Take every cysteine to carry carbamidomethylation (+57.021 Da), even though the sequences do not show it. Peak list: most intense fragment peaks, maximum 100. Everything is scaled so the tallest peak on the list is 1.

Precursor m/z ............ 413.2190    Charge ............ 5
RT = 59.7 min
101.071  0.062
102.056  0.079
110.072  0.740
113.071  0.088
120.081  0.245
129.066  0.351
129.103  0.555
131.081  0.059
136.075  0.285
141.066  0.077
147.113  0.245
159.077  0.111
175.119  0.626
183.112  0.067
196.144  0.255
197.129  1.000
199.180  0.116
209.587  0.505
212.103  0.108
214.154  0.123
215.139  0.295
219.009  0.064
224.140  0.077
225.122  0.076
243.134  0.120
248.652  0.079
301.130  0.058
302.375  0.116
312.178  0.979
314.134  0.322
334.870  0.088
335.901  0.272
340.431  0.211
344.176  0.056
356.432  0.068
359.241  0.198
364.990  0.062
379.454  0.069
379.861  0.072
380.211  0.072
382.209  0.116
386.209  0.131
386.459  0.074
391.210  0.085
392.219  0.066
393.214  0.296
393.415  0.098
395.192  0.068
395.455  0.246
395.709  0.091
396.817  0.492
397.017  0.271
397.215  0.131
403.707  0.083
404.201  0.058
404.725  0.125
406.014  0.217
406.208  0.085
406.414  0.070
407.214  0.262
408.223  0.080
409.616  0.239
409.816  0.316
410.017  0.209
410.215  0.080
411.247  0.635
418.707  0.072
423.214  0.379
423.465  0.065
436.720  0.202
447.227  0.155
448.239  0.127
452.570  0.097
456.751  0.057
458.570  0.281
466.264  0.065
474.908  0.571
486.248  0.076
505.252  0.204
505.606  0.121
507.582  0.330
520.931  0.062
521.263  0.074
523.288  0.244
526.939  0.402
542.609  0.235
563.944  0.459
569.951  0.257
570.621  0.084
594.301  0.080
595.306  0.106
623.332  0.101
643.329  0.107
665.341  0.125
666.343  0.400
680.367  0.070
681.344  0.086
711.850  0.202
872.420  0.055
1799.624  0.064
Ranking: {"QILEGVHYLHSNM(ox)IVHR": "99%"}
Mods: oxidation on M13
Formula: C91H144N28O25S
Mass error: +0.4 ppm
Matched intensity: 37%
Bonds covered: 11 of 16
Source protein: Mitogen-activated protein kinase kinase kinase 2 (MAP3K2, Q9Y2U5)
Residues: 466-482
Peak identities:
312.178: y_2
110.072: H immonium
411.247: y_3
175.119: y_1
474.908: y_11+++
526.939: y_13+++
409.816: precursor-NH3^5
393.214: y_6++
136.075: Y immonium
569.951: y_14+++
523.288: b_5-H2O
409.616: precursor-H2O^5
410.017: precursor-NH3^5 M+1
505.252: y_8++
711.850: y_11++
436.720: y_7++
404.725: y_7-CH4SO++
214.154: a_2
643.329: y_10++
410.215: precursor-NH3^5 M+2
102.056: E immonium
224.140: b_2-H2O
225.122: b_2-NH3
380.211: b_7-H2O++
466.264: b_4-H2O
364.990: y_15^5
101.071: a_1

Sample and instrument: The sample was sourced from Homo sapiens. Experimental condition: material: cultured breast cancer cells. Protease for the digest: trypsin. Method used for fragmentation: HCD.